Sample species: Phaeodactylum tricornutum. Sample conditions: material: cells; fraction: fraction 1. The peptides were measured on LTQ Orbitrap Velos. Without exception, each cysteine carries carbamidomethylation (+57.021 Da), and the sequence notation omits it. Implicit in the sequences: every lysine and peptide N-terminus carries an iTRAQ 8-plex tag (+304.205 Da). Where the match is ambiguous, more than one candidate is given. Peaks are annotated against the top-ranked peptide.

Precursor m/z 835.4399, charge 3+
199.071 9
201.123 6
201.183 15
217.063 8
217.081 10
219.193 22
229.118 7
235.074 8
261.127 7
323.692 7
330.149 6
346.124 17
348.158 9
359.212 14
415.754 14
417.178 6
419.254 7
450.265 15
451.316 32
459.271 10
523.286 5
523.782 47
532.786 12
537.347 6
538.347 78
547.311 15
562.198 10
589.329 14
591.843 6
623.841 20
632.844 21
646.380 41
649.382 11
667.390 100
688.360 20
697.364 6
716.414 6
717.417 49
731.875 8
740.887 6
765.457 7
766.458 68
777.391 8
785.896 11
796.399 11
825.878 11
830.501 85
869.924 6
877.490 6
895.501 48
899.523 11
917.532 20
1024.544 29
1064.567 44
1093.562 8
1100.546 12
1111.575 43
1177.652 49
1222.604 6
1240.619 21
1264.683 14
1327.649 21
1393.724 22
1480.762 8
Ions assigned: 451.32 -> y(1)+, 538.35 -> y(2)+, 667.39 -> y(3)+, 766.46 -> y(4)+, 895.50 -> y(5)+, 1024.54 -> y(6)+, 1111.58 -> y(7)+, 1240.62 -> y(8)+, 1327.65 -> y(9)+, 419.25 -> b(1)+, 547.31 -> b(2)+, 646.38 -> b(3)+, 717.42 -> b(4)+, 830.50 -> b(5)+, 917.53 -> b(6)+, 1064.57 -> b(7)+, 1177.65 -> b(8)+, 1264.68 -> b(9)+, 1393.72 -> b(10)+, 1480.76 -> b(11)+, 649.38 -> y(3)-H2O+, 877.49 -> y(5)-H2O+, 1093.56 -> y(7)-H2O+, 1222.60 -> y(8)-H2O+, 899.52 -> b(6)-H2O+, 199.07 -> int(SE-H2O), 201.12 -> int(LS), 217.06 -> int(SM[Oxidation]-H2O), 217.08 -> int(SE), 229.12 -> int(EV), 235.07 -> int(SM[Oxidation]), 261.13 -> int(M[Oxidation]L), 330.15 -> int(LSM[Oxidation]-H2O), 346.12 -> int(ESE), 348.16 -> int(LSM[Oxidation])
Suggested sequence: NQVALSM[Oxidation]LSESEEVESK - 0.99
Modified residues: oxidation on M7
Theoretical neutral mass: 2503.2937 Da
Cleavages seen: 16 of 16
Observed mass: 2503.298 Da